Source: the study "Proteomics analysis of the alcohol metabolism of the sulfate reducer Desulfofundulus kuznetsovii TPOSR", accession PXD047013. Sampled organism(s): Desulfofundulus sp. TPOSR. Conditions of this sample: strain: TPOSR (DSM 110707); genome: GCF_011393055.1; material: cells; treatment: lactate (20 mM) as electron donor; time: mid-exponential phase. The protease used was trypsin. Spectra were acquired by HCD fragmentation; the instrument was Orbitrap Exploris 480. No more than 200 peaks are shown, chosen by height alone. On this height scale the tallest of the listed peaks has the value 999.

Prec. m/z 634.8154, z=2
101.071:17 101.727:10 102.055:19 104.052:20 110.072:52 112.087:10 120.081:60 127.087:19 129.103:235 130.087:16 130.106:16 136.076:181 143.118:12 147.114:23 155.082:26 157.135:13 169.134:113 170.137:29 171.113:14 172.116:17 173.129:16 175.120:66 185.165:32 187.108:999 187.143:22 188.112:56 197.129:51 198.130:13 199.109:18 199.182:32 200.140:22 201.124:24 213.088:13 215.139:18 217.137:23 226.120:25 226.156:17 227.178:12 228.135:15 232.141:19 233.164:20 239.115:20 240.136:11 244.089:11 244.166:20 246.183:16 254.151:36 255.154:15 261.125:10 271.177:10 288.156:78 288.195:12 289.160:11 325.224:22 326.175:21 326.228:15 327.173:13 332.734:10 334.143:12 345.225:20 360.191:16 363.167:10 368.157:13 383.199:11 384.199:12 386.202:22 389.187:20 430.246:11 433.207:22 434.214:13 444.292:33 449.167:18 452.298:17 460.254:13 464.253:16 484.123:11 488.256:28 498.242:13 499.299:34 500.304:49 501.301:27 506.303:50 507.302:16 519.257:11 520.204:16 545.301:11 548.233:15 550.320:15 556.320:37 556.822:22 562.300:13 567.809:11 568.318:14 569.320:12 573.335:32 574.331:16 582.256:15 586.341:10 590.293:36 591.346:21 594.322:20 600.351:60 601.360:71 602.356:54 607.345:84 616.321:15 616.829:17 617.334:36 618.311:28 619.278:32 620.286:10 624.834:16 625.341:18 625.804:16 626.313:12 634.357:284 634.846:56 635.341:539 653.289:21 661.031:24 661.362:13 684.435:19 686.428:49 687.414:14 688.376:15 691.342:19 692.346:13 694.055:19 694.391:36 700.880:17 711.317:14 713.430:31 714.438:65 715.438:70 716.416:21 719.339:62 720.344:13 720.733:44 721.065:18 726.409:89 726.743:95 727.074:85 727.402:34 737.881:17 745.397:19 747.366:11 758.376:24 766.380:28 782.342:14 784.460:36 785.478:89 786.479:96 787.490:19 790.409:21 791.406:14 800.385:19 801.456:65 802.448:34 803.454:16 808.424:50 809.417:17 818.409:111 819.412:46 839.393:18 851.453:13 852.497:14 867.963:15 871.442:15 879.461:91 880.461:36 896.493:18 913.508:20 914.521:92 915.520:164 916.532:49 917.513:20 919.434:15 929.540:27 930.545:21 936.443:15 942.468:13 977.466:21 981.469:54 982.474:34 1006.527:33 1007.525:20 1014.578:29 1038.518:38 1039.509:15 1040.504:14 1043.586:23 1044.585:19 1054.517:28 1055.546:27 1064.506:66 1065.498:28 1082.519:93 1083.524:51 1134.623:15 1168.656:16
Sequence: AKADGFEVYTPA
Conf.: very high, 99%
Calculated monoisotopic mass: 1267.6085 Da | Precursor error: +6.1 ppm | Bonds covered: 8 of 11 | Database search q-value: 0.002 | Source protein: Ketol-acid reductoisomerase (NADP(+)) (ilvC, A0A1M6E5V0) | Observed mass: 1267.616 Da | Cleavage: one end was not made by the enzyme | Order taken from the database: A1-K2, G5-F6, P11-A12
Ion assignments: 102.055 is imm(E), 120.081 is imm(F), 136.076 is imm(Y), 187.108 is y2, 188.112 is y2 isotope, 200.140 is b2, 254.151 is b3-NH3, 255.154 is b3-NH3 isotope, 271.177 is b3, 288.156 is y3, 289.160 is y3 isotope, 334.143 is int GFE, 386.202 is b4, 433.207 is y4-H2O, 434.214 is y4-H2O isotope, 449.167 is int DGFE, 562.300 is a6, 590.293 is b6, 625.804 is precursor-H2O++, 691.342 is a7, 692.346 is a7 isotope, 719.339 is b7, 720.344 is b7 isotope, 790.409 is a8, 791.406 is a8 isotope, 818.409 is b8, 819.412 is b8 isotope, 981.469 is b9, 982.474 is b9 isotope, 1054.517 is a10, 1064.506 is b10-H2O, 1082.519 is b10, 1083.524 is b10 isotope